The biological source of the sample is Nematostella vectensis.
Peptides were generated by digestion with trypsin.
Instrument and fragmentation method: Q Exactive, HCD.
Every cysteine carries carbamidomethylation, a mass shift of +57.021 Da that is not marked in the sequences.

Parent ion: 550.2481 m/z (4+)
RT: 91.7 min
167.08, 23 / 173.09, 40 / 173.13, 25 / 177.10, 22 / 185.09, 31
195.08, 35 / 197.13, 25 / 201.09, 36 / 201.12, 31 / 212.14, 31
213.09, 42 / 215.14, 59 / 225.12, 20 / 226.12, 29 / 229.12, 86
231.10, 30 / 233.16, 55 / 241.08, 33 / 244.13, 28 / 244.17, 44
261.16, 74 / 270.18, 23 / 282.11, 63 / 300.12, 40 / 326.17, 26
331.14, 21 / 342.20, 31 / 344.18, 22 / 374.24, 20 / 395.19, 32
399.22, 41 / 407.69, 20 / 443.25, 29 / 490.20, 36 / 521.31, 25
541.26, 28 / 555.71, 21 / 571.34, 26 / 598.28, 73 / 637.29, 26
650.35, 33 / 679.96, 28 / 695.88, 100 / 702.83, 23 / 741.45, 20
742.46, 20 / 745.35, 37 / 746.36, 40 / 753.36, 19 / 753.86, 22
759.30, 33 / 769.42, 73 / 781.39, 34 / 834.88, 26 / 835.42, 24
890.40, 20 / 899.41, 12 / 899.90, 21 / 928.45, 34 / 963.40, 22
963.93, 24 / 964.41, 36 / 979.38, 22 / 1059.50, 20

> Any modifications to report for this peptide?
No, there is none to report.

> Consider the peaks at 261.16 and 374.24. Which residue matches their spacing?
A gap of 113.08 fits leucine or isoleucine (L/I), residue mass 113.08.

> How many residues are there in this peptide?
It contains 18 residues.

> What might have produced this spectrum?
AAEEEYTHAHMFMEFLNK (0.99)

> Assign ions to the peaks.
a3 = 244.13 | y2 = 261.16 | y3 = 374.24 | y4 = 521.31 | y5 = 650.35 | y11^2+ = 702.83 | y12^2+ = 753.36 | y12^2+ M+1 = 753.86 | y6 = 781.39 | y13^2+ = 834.88 | y14-18^2+ = 890.40 | y14^2+ = 899.41 | y7 = 928.45 | y15^2+ = 963.93 | y8 = 1059.50

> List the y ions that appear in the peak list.
y2, y3, y4, y5, y6, y7, y8, y11, y12, y13, y14 and y15.

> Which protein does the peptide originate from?
Ferritin (NEMVEDRAFT_v1g208427, A7S8I5), residues 131 to 148.

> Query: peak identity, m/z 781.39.
m/z 781.39 represents y6, namely the last 6 residues (MEFLNK), charge 1+.